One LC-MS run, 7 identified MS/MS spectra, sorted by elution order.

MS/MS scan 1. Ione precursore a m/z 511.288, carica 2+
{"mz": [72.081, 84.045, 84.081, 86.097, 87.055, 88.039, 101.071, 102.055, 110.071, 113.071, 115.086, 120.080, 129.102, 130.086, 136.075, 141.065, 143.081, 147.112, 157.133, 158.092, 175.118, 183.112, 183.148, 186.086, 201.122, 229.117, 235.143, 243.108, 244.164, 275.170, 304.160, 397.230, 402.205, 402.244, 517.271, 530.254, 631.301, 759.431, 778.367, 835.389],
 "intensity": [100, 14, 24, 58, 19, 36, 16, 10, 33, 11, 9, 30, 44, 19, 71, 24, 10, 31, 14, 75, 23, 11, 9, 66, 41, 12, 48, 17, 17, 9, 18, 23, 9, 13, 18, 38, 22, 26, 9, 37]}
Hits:
1) VYGQVTVQK - 90%
Share of listed intensity explained: 41%
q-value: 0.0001
Assignments: [(72.081, "Imm-V"), (84.045, "Imm-Q-NH3"), (84.081, "Imm-K-NH3"), (101.071, "Imm-Q"), (129.102, "y1-H2O"), (130.086, "y1-NH3"), (136.075, "Imm-Y"), (147.112, "y1"), (235.143, "a2"), (275.170, "y2"), (530.254, "b5-NH3"), (631.301, "b6-NH3"), (759.431, "y7")]

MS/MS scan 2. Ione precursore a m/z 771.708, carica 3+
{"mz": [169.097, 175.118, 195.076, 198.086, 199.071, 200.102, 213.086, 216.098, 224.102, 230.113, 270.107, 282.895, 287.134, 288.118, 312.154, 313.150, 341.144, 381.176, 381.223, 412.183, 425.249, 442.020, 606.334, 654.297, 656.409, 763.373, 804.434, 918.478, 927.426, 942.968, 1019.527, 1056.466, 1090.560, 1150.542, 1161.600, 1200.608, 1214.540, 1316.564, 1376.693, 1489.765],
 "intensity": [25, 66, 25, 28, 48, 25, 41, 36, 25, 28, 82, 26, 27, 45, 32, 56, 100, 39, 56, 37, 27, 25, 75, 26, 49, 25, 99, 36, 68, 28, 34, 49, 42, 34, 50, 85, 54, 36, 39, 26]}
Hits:
1) ESAAAGSSYLSQAATNPTPQPHK - 90%
Share of listed intensity explained: 55%
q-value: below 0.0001
Assignments: [(198.086, "internal-SQ-H2O"), (199.071, "b2-H2O"), (200.102, "internal-QA"), (216.098, "internal-SQ"), (230.113, "internal-SAA"), (270.107, "b3-H2O"), (287.134, "internal-SQA"), (288.118, "b3"), (313.150, "internal-TNP"), (341.144, "b4-H2O"), (381.223, "y3"), (412.183, "b5-H2O"), (606.334, "y5"), (804.434, "y7"), (918.478, "y8"), (1019.527, "y9"), (1090.560, "y10"), (1161.600, "y11"), (1376.693, "y13"), (1489.765, "y14")]

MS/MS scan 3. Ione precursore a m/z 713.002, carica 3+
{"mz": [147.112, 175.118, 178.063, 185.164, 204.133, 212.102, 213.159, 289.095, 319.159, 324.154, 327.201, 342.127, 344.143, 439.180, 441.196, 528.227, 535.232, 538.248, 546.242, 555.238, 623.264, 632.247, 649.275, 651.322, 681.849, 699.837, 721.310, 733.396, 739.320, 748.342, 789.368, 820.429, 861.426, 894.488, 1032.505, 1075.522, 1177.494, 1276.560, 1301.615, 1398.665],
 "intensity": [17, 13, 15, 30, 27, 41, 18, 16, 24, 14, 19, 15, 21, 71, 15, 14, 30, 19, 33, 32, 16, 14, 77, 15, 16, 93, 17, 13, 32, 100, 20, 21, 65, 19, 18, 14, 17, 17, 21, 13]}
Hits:
1) IDDPNPSPPEDVIVNSEDGK - 99%
Share of listed intensity explained: 81%
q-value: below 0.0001
Assignments: [(147.112, "y1"), (185.164, "internal-VI-CO"), (204.133, "y2"), (212.102, "internal-PN"), (213.159, "internal-VI"), (319.159, "y3"), (324.154, "internal-PPE"), (327.201, "internal-IVN"), (342.127, "internal-PED"), (344.143, "b3"), (439.180, "internal-PPED"), (441.196, "b4"), (535.232, "y5"), (538.248, "internal-PPEDV"), (555.238, "b5"), (623.264, "internal-PSPPED"), (632.247, "y6-NH3"), (649.275, "y6"), (699.837, "y13²⁺"), (721.310, "b7-H2O"), (739.320, "b7"), (748.342, "y7"), (861.426, "y8"), (1075.522, "y10"), (1177.494, "b11"), (1276.560, "b12"), (1301.615, "y12"), (1398.665, "y13")]

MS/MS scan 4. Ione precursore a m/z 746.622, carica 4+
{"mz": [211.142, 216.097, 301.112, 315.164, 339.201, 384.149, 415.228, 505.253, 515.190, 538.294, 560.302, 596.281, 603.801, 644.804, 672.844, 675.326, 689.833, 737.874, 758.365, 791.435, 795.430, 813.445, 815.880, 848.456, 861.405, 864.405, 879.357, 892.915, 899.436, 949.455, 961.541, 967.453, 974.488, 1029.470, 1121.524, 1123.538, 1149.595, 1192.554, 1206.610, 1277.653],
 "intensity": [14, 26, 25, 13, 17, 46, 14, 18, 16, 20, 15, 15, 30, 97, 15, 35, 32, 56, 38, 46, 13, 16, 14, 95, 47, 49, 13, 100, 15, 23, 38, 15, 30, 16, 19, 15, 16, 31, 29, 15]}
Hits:
1) TTGKPVAASLC(+57.02)IGPDGDLNRVSPGDC(+57.02)AVR - 90%
Share of listed intensity explained: 25%
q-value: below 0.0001
Assignments: [(339.201, "internal-PVAA"), (505.253, "y4"), (758.365, "y14²⁺"), (795.430, "b9-H2O"), (813.445, "b9"), (815.880, "y15²⁺"), (864.405, "y16²⁺"), (892.915, "y17²⁺"), (949.455, "y18²⁺"), (1029.470, "y19²⁺")]
Looks chimeric with: DGQAM(+15.99)LWDLNEGK/2 at m/z 746.84, with b3 301.112, y5 560.302, y6 675.326, y7 861.405, y8 974.488, y9 1121.524, y10 1192.554

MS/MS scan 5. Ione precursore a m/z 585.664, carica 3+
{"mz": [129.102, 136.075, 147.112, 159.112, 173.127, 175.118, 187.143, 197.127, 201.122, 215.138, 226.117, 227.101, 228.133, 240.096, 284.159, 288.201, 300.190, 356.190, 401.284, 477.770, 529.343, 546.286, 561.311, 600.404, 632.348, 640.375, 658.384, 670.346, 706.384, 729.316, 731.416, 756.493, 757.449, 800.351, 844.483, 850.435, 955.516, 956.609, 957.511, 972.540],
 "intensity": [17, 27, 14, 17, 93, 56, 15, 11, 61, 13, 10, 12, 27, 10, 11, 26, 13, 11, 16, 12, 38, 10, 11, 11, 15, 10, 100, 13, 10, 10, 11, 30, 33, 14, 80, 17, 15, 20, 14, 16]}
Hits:
1) SIVQQGGLQSVEQLIR - 99%
Share of listed intensity explained: 65%
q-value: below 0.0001
Assignments: [(173.127, "a2"), (175.118, "y1"), (201.122, "b2"), (228.133, "internal-VQ"), (288.201, "y2"), (300.190, "b3"), (356.190, "internal-VQQ"), (401.284, "y3"), (477.770, "y8-H2O²⁺"), (529.343, "y4"), (640.375, "y5-H2O"), (658.384, "y5"), (670.346, "b7"), (757.449, "y6"), (844.483, "y7"), (955.516, "y8-NH3"), (972.540, "y8")]

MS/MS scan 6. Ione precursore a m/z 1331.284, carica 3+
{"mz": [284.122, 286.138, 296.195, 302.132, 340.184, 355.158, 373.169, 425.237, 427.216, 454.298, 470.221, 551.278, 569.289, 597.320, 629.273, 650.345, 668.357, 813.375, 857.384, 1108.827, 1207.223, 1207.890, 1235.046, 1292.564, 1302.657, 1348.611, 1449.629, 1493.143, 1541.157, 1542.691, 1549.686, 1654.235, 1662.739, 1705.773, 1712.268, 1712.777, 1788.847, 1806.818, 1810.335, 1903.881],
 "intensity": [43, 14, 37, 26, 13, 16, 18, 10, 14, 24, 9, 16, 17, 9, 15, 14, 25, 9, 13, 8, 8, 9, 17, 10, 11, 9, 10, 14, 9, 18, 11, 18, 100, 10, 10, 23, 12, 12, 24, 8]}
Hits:
1) ETAAPVVPELSSDIDTSNFDDIEEDRGEEETFPIPK - 90%
Share of listed intensity explained: 79%
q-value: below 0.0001
Assignments: [(284.122, "b3-H2O"), (296.195, "internal-PVV"), (302.132, "b3"), (340.184, "internal-PEL"), (355.158, "b4-H2O"), (373.169, "b4"), (425.237, "internal-VVPE"), (427.216, "internal-PELS"), (454.298, "y4"), (470.221, "b5"), (551.278, "b6-H2O"), (569.289, "b6"), (629.273, "internal-PELSSD"), (650.345, "b7-H2O"), (668.357, "b7"), (1302.657, "y11"), (1348.611, "y23²⁺"), (1449.629, "y25²⁺"), (1493.143, "y26²⁺"), (1549.686, "y27²⁺"), (1654.235, "y29-NH3²⁺"), (1662.739, "y29²⁺"), (1712.268, "y30²⁺"), (1712.777, "y30²⁺ isotope"), (1788.847, "y15"), (1810.335, "y32²⁺"), (1903.881, "y16")]

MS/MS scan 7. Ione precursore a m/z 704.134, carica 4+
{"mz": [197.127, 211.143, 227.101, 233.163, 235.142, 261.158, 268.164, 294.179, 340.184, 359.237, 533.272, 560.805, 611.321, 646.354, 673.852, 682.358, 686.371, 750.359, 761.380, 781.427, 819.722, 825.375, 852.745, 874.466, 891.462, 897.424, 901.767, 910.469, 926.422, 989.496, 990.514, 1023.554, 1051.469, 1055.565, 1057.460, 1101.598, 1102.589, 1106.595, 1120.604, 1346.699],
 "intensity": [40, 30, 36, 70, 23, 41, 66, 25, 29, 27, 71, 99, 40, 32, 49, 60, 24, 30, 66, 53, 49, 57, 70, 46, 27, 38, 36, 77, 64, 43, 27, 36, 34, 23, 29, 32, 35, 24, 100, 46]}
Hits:
1) APVVGIAVLDGHGAPLPEPLEVAHDLAR - 90%
Share of listed intensity explained: 40%
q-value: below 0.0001
Assignments: [(268.164, "b3"), (340.184, "internal-LPE"), (359.237, "y3"), (560.805, "y10²⁺"), (611.321, "y5"), (673.852, "y12²⁺"), (682.358, "y6"), (781.427, "y7"), (910.469, "y8"), (1023.554, "y9"), (1102.589, "y10-H2O"), (1120.604, "y10"), (1346.699, "y12")]
Looks chimeric with: LKLESDLQQMTGMVEDFK/3 at m/z 704.68, with y2 294.179, b6 686.371, y7 825.375, y8 926.422, b9 1055.565, y9 1057.460

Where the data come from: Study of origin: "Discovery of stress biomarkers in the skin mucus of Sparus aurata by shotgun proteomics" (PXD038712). Organism(s): Sparus aurata. Skin mucus diluted, solubilised with DTT/EDTA buffer, cleaned up with a 2D clean-up kit, SP3 preparation, trypsin/LysC digestion; nanoLC C18 (50 cm) on Q Exactive, positive DDA top-10 HCD. The sample: material: skin mucus; treatment: hypoxia. The peptides come from proteins digested with trypsin. Instrument | Q Exactive.